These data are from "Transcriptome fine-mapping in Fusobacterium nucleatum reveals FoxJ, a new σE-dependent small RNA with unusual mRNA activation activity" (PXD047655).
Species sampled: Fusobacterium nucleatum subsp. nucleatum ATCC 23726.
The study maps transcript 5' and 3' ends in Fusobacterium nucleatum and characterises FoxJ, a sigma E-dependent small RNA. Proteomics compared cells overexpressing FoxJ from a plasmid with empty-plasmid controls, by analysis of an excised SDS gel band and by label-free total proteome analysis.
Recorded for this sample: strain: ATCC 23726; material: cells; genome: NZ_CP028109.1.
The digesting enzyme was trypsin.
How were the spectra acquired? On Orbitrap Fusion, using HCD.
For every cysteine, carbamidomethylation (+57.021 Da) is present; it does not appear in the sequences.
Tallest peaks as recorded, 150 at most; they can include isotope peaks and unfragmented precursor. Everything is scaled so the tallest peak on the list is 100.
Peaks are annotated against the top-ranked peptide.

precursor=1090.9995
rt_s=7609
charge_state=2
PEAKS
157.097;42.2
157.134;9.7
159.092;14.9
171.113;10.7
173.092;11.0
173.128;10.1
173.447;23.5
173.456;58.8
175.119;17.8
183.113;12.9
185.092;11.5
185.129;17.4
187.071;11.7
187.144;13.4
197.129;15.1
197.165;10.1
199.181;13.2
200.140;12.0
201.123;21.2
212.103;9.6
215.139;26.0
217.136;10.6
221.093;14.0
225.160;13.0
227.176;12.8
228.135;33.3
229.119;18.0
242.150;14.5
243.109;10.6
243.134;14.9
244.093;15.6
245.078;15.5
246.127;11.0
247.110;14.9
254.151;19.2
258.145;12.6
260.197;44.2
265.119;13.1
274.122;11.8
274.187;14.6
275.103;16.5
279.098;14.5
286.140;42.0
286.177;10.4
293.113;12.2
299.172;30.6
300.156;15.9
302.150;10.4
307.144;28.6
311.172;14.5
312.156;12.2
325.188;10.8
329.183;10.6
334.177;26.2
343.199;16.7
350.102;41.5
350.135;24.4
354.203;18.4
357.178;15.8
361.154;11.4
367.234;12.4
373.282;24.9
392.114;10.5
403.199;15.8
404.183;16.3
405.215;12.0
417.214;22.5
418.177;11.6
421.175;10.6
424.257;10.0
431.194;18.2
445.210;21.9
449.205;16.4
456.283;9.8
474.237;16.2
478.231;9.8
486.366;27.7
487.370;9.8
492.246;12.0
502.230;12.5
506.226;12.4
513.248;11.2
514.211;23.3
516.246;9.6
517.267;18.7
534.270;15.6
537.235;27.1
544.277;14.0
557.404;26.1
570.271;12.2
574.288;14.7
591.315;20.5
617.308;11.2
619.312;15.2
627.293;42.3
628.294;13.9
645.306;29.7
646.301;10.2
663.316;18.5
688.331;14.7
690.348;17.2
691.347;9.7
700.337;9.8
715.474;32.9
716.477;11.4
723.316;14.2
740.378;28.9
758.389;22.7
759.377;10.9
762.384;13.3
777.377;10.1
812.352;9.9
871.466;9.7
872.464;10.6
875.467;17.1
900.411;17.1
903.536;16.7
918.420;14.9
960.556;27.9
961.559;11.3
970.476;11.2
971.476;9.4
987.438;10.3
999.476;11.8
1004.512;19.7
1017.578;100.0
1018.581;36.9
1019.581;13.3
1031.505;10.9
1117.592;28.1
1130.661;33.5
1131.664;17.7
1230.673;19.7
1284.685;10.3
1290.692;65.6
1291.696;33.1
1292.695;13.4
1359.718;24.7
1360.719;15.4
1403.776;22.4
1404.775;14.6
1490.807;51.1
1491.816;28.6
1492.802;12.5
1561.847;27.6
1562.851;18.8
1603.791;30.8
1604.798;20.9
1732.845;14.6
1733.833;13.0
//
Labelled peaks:
175.12 y1 +R
274.19 y2 +V
534.27 y4 +ME
663.32 y5 +E
762.38 y6 +V
875.47 y7 +L
1004.51 y8 +E
1117.59 y9 +L
1230.67 y10 +L
1359.72 y11 +E
1603.79 y13 +DE
1732.85 y14 +E
350.10 b3 +SDM[Oxidation]
645.31 y5-H2O
1360.72 y11 M+1
1604.80 y13 M+1
Best match: SDM[Oxidation]VEDEELLELVEMEVR
ID confidence: high
PTMs: oxidation on M3
Formula: C90H149N21O37S2
Theoretical neutral mass: 2179.9865 Da
Bonds covered: 13 of 17
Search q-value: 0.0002
Protein's organism: Fusobacterium nucleatum
Precursor neutral mass: 2179.984 Da
Residues whose order the peaks leave open: S1-M3, D6-E7, M15-E16
Probably mixed in: GVEYGLASLCIGGGMGTALILK (2+, m/z 1090.57): b2 157.10, y2 260.20, b3 286.14, y3 373.28, b4 449.21, y4 486.37, b5 506.23, y5 557.40, b6 619.31, b7 690.35, y7 715.47, b8 777.38, y9 903.54, y10 960.56, y11 1017.58, y12 1130.66, y13 1290.69, y14 1403.78, y15 1490.81, y16 1561.85